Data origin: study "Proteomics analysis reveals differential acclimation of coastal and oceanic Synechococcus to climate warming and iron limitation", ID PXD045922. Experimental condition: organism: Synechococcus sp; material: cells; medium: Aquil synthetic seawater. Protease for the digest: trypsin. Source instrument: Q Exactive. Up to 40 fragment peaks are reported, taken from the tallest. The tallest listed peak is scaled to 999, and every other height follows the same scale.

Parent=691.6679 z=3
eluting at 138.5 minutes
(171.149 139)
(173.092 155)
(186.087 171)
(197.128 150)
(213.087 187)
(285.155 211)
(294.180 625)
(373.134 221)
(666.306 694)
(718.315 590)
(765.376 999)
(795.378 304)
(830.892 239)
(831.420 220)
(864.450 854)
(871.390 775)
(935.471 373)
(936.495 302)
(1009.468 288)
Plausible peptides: {"VGQQAPDFTATAVVDQEFK with a sodium ion in place of a proton (+21.982 Da) (unlocalised)": "good"}
Neutral mass: 2071.982 Da
Peak labels: 173.09 int TA; 186.09 int GQ; 285.16 b3+; 294.18 y2+; 373.13 int DQE; 666.31 y5+; 718.32 b7+; 765.38 y6+; 795.38 y14++; 830.89 y15++; 864.45 y7+; 935.47 y8+